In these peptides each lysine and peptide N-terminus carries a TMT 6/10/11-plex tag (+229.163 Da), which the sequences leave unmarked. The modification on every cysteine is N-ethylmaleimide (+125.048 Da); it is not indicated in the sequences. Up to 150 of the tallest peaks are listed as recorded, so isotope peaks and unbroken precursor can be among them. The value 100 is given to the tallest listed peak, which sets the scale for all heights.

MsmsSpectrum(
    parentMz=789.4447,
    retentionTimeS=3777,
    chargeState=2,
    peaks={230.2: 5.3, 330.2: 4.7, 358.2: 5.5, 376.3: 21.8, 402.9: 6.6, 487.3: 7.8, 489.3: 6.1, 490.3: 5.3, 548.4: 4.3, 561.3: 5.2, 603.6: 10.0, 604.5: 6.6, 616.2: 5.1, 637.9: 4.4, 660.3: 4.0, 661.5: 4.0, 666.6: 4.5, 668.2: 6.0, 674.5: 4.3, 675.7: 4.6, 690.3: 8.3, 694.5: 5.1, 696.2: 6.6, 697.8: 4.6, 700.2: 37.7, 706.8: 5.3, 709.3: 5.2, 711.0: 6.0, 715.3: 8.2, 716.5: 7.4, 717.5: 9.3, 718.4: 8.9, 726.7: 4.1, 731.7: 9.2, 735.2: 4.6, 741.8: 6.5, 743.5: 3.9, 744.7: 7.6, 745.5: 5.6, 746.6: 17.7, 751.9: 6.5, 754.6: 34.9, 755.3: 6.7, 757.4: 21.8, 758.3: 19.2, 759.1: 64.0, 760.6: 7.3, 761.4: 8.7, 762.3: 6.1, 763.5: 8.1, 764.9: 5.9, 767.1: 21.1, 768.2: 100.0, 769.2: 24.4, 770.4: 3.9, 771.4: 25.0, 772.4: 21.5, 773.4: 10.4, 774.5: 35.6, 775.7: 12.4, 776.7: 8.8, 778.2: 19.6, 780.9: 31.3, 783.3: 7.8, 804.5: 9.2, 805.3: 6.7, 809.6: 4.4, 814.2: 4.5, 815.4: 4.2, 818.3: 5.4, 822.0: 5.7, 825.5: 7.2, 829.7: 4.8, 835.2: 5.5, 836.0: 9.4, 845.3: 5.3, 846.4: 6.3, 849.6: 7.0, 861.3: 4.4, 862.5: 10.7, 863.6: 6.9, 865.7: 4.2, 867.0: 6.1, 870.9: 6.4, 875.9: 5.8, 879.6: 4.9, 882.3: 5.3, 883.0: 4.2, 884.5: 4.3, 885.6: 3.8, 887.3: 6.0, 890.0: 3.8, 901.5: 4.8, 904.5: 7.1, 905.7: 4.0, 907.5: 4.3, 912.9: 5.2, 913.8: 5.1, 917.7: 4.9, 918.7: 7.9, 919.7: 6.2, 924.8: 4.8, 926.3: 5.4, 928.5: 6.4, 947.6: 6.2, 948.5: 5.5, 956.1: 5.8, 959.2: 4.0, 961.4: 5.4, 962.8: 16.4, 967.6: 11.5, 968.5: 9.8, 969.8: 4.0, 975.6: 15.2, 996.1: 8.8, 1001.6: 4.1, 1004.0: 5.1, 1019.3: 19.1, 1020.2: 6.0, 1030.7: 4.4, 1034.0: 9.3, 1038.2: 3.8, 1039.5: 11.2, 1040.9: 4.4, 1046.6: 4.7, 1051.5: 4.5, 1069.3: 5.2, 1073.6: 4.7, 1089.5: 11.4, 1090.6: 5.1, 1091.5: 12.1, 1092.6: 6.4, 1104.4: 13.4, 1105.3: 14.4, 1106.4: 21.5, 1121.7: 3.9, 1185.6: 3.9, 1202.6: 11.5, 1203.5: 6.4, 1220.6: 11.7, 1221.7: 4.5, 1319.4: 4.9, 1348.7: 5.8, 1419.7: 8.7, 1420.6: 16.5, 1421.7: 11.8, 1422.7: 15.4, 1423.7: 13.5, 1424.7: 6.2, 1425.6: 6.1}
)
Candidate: QECFLNLK
Assignment confidence: very likely, 90%
Theoretical neutral mass: 1576.8689 Da
Error: +3.8 ppm
Cleavages seen: 7 of 7
Precursor neutral mass: 1576.875 Da
Explained peaks:
* 376.3 = y1+
* 489.3 = y2+
* 603.6 = y3+
* 1091.5 = y6+
* 1220.6 = y7+
* 487.3 = b2+
* 715.3 = b3+
* 862.5 = b4+
* 975.6 = b5+
* 1089.5 = b6+
* 1202.6 = b7+
* 845.3 = b4-NH3+
* 1185.6 = b7-NH3+
* 330.2 = a1+
* 780.9 = parent-H2O++
* 1090.6 = b6+ isotope
* 1092.6 = y6+ isotope
* 1221.7 = y7+ isotope

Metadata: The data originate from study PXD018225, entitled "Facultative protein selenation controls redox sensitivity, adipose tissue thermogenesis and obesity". The sample material stems from Mus musculus. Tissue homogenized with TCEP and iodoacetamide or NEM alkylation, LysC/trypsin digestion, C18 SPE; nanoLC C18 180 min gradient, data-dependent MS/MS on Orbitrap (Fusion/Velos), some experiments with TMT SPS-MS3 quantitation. The protease here was trypsin. The mass spectrometer used was LTQ Orbitrap Velos, with CID as the fragmentation method. Fragment tolerance: 0.5 m/z.